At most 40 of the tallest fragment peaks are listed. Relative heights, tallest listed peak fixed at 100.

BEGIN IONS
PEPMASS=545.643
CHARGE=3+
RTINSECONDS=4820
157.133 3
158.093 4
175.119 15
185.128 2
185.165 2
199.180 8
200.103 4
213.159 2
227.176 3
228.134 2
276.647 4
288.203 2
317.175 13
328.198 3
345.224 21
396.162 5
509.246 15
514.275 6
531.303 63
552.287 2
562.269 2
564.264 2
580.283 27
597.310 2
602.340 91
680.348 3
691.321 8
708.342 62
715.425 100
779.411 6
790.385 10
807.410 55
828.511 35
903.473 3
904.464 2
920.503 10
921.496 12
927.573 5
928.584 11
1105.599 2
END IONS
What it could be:
#1 SGHNLAQVLLAWGLR | 0.99
Mods: none; Calculated mass: 1633.9053 Da; Bonds covered: 11 of 14; Precursor neutral mass: 1633.907 Da
Matched peaks: internal-LA-CO 157.133 | y1-NH3+ 158.093 | y1+ 175.119 | internal-LA 185.128 | internal-VL-CO 185.165 | internal-LL-CO 199.180 | internal-AQ 200.103 | internal-VL 213.159 | internal-LL 227.176 | internal-NL 228.134 | y2+ 288.203 | y3-NH3+ 328.198 | y3+ 345.224 | b4+ 396.162 | b5+ 509.246 | y4-NH3+ 514.275 | y4+ 531.303 | a6+ 552.287 | b6-H2O+ 562.269 | b6+ 580.283 | y5+ 602.340 | a7+ 680.348 | b7-NH3+ 691.321 | b7+ 708.342 | y6+ 715.425 | a8+ 779.411 | b8-NH3+ 790.385 | b8+ 807.410 | y7+ 828.511 | b9-NH3+ 903.473 | y8+ 927.573

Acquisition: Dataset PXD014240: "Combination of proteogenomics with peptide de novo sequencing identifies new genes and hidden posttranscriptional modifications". The specimen is from Sordaria macrospora. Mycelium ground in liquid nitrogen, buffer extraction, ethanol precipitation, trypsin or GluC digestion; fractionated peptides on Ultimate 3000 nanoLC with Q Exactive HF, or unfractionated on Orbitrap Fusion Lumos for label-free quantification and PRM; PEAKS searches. Experimental condition: strain: R19027 (wild type); genotype: wild type; genome: PRJNA391581; material: mycelium; time: 7 days; medium: BMM liquid medium; method: trypsin digestion, pH 8. Protease: trypsin.